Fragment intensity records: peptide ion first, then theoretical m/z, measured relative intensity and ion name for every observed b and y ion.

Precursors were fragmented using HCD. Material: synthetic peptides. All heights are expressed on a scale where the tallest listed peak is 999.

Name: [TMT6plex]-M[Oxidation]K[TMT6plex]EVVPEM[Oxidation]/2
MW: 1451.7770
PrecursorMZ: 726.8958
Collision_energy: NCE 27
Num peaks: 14
166.053 50 y1+
295.096 20 y2+
377.206 10 b1+
392.149 999 y3+
481.791 60 b4++
491.217 60 y4+
531.325 739 b5++
579.852 50 b6++
644.373 270 b7++
863.506 20 b3+
962.575 70 b4+
1061.643 559 b5+
1076.586 10 y7+
1287.738 10 b7+

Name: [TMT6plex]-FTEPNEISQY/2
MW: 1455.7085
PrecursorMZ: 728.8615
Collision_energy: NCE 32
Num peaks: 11
182.081 90 y1+
310.140 50 y2+
377.239 60 b1+
397.172 60 y3+
478.286 70 b2+
607.329 779 b3+
704.382 50 b4+
818.425 230 b5+
947.467 999 b6+
1060.551 260 b7+
1147.583 120 b8+

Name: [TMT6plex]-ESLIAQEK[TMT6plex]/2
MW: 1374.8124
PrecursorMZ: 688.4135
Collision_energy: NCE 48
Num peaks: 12
359.213 519 b1+
376.276 280 y1+
446.245 999 b2+
505.318 130 y2+
559.329 729 b3+
633.377 70 y3+
672.413 290 b4+
704.414 140 y4+
743.450 120 b5+
817.498 50 y5+
871.509 30 b6+
1017.614 20 y7+

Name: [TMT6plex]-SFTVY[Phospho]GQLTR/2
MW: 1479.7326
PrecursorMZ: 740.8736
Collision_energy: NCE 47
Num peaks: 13
175.119 999 y1+
276.167 270 y2+
317.202 579 b1+
389.251 130 y3+
464.271 430 b2+
517.309 80 y4+
565.318 829 b3+
574.331 150 y5+
664.387 549 b4+
817.360 40 y6+
907.416 80 b5+
964.438 50 b6+
1017.477 40 y8+

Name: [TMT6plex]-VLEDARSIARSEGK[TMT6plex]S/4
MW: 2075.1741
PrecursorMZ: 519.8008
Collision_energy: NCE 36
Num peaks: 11
329.239 30 b1+
442.323 20 b2+
464.270 999 y11+++
482.275 10 y7++
502.613 20 y12+++
538.817 20 y8++
571.365 30 b3+
582.333 60 y9++
583.322 10 y14+++
686.392 280 b4+
736.404 10 y5+

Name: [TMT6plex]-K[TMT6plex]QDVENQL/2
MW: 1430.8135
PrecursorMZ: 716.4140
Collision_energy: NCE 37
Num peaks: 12
132.102 71 y1+
260.160 71 y2+
465.295 392 b4++
529.816 856 b5++
586.837 999 b6++
587.428 143 b1+
650.867 392 b7++
715.487 71 b2+
830.514 392 b3+
929.582 107 b4+
1058.625 143 b5+
1172.668 107 b6+

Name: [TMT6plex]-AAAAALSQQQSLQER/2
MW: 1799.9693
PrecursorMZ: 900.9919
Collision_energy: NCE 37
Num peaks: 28
175.119 529 y1+
301.207 789 b1+
304.162 80 y2+
372.244 839 b2+
432.220 120 y3+
443.282 829 b3+
514.319 869 b4+
545.304 110 y4+
585.356 999 b5+
632.336 180 y5+
698.440 649 b6+
760.395 130 y6+
785.472 310 b7+
888.453 160 y7+
913.530 190 b8+
1016.512 150 y8+
1041.589 170 b9+
1103.544 490 y9+
1169.648 100 b10+
1216.628 320 y10+
1256.680 70 b11+
1287.665 410 y11+
1358.702 390 y12+
1369.764 30 b12+
1429.739 330 y13+
1497.822 20 b13+
1500.776 410 y14+
1626.865 120 b14+

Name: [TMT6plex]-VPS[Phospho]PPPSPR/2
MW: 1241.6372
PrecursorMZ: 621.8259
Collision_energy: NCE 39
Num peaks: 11
175.119 200 y1+
272.172 130 y2+
277.158 10 y5++
325.685 30 y6++
329.239 999 b1+
359.204 10 y3+
426.291 20 b2+
456.257 70 y4+
553.309 130 y5+
650.362 939 y6+
1068.533 10 b8+

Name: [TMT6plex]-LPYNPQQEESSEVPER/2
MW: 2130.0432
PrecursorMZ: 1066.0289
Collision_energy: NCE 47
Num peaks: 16
175.119 839 y1+
304.162 50 y2+
343.254 999 b1+
401.214 500 y3+
440.307 130 b2+
500.283 350 y4+
603.370 110 b3+
629.325 40 y5+
716.357 60 y6+
717.413 160 b4+
803.389 90 y7+
932.432 60 y8+
942.525 20 b6+
1061.475 30 y9+
1189.533 20 y10+
1414.645 40 y12+

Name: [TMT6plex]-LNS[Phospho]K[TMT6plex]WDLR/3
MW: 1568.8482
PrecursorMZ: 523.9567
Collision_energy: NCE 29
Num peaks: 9
175.119 70 y1+
288.203 999 y2+
343.254 60 b1+
403.230 20 y3+
457.297 10 b2+
473.787 80 y5++
584.320 30 b5++
641.833 599 b6++
698.376 30 b7++

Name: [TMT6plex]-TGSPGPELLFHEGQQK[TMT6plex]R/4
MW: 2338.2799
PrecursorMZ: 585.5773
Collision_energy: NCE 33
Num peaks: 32
175.119 30 y1+
331.218 20 b1+
371.211 120 y7+++
388.239 30 b2+
420.233 100 y8+++
423.261 110 y5++
457.928 70 y9+++
475.271 440 b3+
487.783 170 y6++
495.623 90 y10+++
556.312 549 y7++
570.988 200 y12+++
572.324 20 b4+
589.995 10 y13+++
622.346 80 y14+++
629.346 659 b5+
629.846 999 y8++
683.372 10 b11++
686.388 659 y9++
722.397 20 b16+++
742.930 390 y10++
747.893 20 b12++
807.452 200 y11++
845.515 20 y5+
855.441 370 b7+
855.978 100 y12++
884.489 100 y13++
933.015 10 y14++
968.525 130 b8+
974.558 20 y6+
1081.609 40 b9+
1228.677 20 b10+

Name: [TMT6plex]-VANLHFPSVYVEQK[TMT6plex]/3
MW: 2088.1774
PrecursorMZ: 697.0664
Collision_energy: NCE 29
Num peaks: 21
376.276 230 y1+
382.734 999 b5++
456.269 615 b6++
504.334 230 y2+
514.319 77 b3+
548.311 154 b8++
589.835 384 y8++
597.845 154 b9++
627.403 461 b4+
633.377 538 y3+
663.369 230 y9++
679.377 307 b10++
728.911 154 b11++
732.445 307 y4+
764.462 384 b5+
793.432 77 b12++
895.509 461 y5+
911.530 384 b6+
994.577 77 y6+
1081.609 77 y7+
1178.662 692 y8+

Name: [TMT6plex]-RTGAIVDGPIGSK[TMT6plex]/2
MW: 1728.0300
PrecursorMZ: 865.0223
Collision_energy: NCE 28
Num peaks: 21
376.276 80 y1+
386.271 60 b1+
463.308 50 y2+
471.782 20 b7++
520.329 140 y3+
615.378 10 b4+
633.413 10 y4+
728.462 20 b5+
730.466 40 y5+
787.488 819 y6+
827.530 30 b6+
902.514 50 y7+
942.557 999 b7+
999.578 30 b8+
1001.583 30 y8+
1114.667 10 y9+
1209.715 20 b10+
1242.725 20 y11+
1266.737 20 b11+
1343.773 40 y12+
1353.769 20 b12+

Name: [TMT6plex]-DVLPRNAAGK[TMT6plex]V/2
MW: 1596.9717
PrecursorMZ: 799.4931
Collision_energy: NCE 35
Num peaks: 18
345.197 120 b1+
444.266 130 b2+
475.344 20 y2+
521.322 100 y8++
532.366 50 y3+
557.350 160 b3+
577.864 110 y9++
603.403 40 y4+
627.398 999 y10++
674.440 50 y5+
740.954 110 b10++
788.483 60 y6+
810.503 30 b5+
924.546 20 b6+
1041.637 60 y8+
1123.642 10 b9+
1154.721 20 y9+
1253.789 40 y10+